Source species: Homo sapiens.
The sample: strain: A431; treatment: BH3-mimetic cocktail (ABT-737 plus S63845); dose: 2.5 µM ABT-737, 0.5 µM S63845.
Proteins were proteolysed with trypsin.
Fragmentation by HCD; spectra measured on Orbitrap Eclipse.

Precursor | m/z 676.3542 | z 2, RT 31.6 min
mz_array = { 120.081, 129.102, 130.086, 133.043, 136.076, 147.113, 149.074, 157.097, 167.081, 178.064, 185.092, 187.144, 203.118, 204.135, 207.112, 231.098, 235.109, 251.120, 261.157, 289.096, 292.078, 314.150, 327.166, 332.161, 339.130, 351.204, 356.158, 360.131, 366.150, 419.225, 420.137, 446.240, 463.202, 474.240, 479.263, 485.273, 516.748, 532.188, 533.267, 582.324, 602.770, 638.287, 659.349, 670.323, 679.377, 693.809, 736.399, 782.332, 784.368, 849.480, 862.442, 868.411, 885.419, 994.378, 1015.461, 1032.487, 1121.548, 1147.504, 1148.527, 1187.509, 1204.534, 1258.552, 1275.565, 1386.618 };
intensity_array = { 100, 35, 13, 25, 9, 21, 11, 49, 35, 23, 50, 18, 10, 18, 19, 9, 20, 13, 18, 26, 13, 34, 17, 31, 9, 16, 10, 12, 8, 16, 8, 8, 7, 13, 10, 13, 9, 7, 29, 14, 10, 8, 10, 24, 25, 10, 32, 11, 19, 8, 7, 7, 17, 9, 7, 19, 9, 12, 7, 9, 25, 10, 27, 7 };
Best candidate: [Acetyl]-QAGGFLGPPPPSGK
Certainty: probable, 90%
PTMs: acetylation on the N-terminus
Molecular formula: C62H94N16O18
Monoisotopic mass: 1350.6932 Da
Precursor mass error: +0.5 ppm
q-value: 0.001
From protein: Calcium load-activated calcium channel (TMCO1, Q9UM00)
Taxon: Homo sapiens
Order not fixed by the main ion series: Q1-G4, P10-S12
Ion assignments: F immonium = 120.081, y1-H2O+ = 129.102, y1-NH3+ = 130.086, y1+ = 147.113, y2+ = 204.135, b4-NH3+ = 339.130, b4+ = 356.158, y5+ = 485.273, y6+ = 582.324, y7+ = 679.377, y8+ = 736.399, y9+ = 849.480